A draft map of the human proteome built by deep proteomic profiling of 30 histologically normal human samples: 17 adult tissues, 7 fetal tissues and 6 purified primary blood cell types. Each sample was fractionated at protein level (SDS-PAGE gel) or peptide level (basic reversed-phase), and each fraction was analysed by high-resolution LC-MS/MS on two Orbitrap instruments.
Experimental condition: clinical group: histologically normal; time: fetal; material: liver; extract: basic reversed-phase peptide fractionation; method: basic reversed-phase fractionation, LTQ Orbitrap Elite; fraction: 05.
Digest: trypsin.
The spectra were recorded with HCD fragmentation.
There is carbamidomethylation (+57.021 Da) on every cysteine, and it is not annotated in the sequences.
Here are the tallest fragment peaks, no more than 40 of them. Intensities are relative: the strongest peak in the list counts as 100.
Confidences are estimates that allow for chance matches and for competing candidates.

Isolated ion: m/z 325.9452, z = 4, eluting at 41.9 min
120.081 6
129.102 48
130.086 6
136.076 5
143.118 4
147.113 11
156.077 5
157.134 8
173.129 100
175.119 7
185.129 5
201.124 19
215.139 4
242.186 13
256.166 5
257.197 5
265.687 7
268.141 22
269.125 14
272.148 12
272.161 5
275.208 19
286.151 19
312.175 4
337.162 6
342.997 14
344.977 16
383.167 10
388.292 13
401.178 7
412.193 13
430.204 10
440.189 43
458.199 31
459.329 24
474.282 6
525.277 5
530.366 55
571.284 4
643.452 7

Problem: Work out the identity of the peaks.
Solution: 147.11 y1 +K, 275.21 y2 +K, 388.29 y3 +L, 459.33 y4 +A, 530.37 y5 +A, 265.69 y5²⁺, 643.45 y6 +L, 286.15 b2 +ER, 401.18 b3 +N[+0.9840], 458.20 b4 +G, 571.28 b5 +L, 129.10 y1-H2O, 130.09 y1-NH3, 257.20 y2-H2O, 268.14 b2-H2O, 269.13 b2-NH3, 383.17 b3-H2O, 440.19 b4-H2O, 430.20 a4, 157.13 int(LA-CO), 173.13 int(LS-CO), 185.13 int(LA), 201.12 int(LS), 242.19 int(LK), 256.17 int(LAA), 272.16 int(SLA)

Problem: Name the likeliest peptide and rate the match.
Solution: ERN[+0.9840]GLSLAALKK
P(correct): 0.99